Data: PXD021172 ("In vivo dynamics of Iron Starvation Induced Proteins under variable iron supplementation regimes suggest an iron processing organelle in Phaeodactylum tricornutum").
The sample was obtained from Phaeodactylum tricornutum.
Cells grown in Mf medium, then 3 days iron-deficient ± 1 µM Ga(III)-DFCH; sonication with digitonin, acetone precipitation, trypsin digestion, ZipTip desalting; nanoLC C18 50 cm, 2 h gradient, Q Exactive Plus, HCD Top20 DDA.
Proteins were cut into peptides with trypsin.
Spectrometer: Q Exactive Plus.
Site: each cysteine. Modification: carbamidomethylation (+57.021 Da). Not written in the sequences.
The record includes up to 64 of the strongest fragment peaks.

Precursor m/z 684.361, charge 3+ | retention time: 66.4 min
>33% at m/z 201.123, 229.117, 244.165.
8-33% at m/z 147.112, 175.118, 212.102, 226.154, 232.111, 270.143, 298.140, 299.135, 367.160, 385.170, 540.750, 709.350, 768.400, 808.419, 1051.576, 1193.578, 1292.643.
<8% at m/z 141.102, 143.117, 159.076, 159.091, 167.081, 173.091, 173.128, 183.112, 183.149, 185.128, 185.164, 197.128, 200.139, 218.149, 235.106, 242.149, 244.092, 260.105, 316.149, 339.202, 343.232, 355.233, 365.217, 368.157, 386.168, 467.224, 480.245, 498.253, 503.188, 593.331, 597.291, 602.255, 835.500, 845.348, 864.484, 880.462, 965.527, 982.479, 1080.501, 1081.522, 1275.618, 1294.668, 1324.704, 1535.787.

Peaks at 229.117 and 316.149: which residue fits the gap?
Observed 87.032, residue mass 87.032, matched to serine (S).

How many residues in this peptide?
The peptide has 19 residues.

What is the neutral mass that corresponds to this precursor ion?
Subtract 1.00728 from the m/z and multiply the result by 3: 2050.061 Da.

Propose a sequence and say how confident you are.
DLSSIPNSSVTDLEHLVPK
P(correct): 0.99
Other contenders: none found

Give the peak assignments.
147.112,y1
197.128,internal VP
201.123,a2
212.102,internal PN
226.154,y2-H2O
229.117,b2
244.165,y2
298.140,b3-H2O
299.135,internal PNS
316.149,b3
343.232,y3
385.170,b4-H2O
386.168,internal PNSS
498.253,b5-H2O
709.350,b7-H2O
768.400,y14++
835.500,y7
982.479,b10-H2O
1051.576,y9
1324.704,y12
1535.787,y14

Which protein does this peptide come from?
Phosphopantetheine adenylyltransferase (PHATRDRAFT_43748, B7FTB9), residues 202 to 220.